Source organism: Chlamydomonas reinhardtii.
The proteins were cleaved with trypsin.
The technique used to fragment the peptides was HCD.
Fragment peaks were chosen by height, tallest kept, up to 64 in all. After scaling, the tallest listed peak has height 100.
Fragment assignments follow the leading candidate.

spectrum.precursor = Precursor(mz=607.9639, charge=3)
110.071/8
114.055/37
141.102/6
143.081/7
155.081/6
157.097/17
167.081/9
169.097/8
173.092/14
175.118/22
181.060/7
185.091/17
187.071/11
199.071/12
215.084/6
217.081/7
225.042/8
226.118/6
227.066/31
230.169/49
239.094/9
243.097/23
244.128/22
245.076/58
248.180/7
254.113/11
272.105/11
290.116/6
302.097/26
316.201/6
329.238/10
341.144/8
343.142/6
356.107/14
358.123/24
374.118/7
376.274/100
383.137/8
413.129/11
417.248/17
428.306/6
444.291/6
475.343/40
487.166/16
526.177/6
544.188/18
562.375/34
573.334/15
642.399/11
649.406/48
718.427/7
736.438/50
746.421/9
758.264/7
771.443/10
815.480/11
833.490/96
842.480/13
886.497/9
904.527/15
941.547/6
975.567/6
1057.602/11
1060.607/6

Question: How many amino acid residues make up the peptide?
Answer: Its length is 16 residues.

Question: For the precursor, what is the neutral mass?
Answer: By the relation M = (m/z − 1.00728) × 3, M is 1820.870 Da.

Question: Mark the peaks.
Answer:
- y1 +K(+229.16), 376.274
- y2 +V, 475.343
- y3 +S, 562.375
- y4 +S, 649.406
- y5 +S, 736.438
- y6 +P, 833.490
- y6^2+, 417.248
- y7 +A, 904.527
- y8 +A, 975.567
- b1 +(+42.01)-A, 114.055
- b2 +E, 243.097
- b3 +D, 358.123
- b4 +E, 487.166
- b5 +G, 544.188
- y4-H2O^2+, 316.201
- y5-H2O, 718.427
- y6-H2O, 815.480
- b5-H2O, 526.177
- b7-H2O, 758.264
- AP-CO internal, 141.102
- AA internal, 143.081
- TA-H2O internal, 155.081
- PS-CO internal, 157.097
- PS-H2O internal, 167.081
- AP internal, 169.097
- TA internal, 173.092
- PS internal, 185.091
- EG internal, 187.071
- ED-CO internal, 217.081
- TAA-H2O internal, 226.118
- ED-H2O internal, 227.066
- TAA internal, 244.128
- ED internal, 245.076
- GMT-H2O internal, 272.105
- GMT internal, 290.116
- DEG internal, 302.097
- EDE-H2O internal, 356.107
- EDE internal, 374.118
- whole tag, 230.169

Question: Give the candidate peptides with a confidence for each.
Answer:
- (+42.01)-AEDEGMTAAAPSSSVK(+229.16) | 0.99

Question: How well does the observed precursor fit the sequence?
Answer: +1.8 ppm, based on a calculated m/z of 607.9628.

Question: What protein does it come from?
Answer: Dynein beta chain, flagellar outer arm (ODA4, Q39565), residues 2 to 17 (shared; other genes: 1).